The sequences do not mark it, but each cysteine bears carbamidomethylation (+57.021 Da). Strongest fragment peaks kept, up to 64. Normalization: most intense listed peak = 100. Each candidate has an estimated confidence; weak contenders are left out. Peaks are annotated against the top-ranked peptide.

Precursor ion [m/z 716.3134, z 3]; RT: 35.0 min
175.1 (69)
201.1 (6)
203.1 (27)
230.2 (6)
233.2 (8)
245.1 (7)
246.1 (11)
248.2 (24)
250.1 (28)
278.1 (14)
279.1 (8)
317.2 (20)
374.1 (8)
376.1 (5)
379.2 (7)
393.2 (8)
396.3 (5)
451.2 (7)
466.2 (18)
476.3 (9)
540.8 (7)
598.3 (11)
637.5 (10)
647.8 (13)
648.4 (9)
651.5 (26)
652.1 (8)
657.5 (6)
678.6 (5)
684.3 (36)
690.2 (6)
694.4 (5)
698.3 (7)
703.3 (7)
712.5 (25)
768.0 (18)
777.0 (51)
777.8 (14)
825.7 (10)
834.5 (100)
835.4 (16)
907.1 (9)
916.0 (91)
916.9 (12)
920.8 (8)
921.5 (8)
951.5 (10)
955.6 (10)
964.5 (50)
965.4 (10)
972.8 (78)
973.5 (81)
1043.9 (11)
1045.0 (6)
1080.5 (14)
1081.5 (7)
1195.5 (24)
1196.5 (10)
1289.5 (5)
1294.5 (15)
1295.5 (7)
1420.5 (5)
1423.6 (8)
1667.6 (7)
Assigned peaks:
y2 +TK: 248.2
y3 +M: 379.2
y4 +S: 466.2
y6 +EV: 694.4
y8 +TR: 951.5
y8(2+): 476.3
y9 +E: 1080.5
y9(2+): 540.8
y10 +D: 1195.5
y10(2+): 598.3
y11 +V: 1294.5
y11(2+): 647.8
y12 +E: 1423.6
y12(2+): 712.5
y13(2+) +E: 777.0
y14 +D: 1667.6
y14(2+): 834.5
y15(2+) +Y: 916.0
y16(2+) +N: 972.8
b2 +AM: 203.1
b3 +N: 317.2
y2-H2O: 230.2
y12-H2O(2+): 703.3
y13-H2O(2+): 768.0
y15-H2O(2+): 907.1
a2: 175.1
y9+i: 1081.5
y11+i: 1295.5
Top candidate: AMNYDEEVDETREVSMTK
Estimated confidence: confident
Mods: none | Elemental formula: C87H139N23O36S2 | Calculated monoisotopic mass: 2145.9194 Da | Precursor error: -0.5 ppm | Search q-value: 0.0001 | Taxon: Homo sapiens | Residues the ladder does not order: A1-M2, T11-R12, E13-V14, T17-K18

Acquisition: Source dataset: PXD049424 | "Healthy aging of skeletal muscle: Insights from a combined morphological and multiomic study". The specimen is from Homo sapiens. Sample details: material: skeletal muscle biopsy; clinical group: healthy (no neuromuscular disorder); extract: whole tissue protein lysate, tryptic digest. Digestion protease: trypsin. Setup: Orbitrap Fusion Lumos, HCD. Fragments were measured at unit resolution, so match them within 0.5 m/z.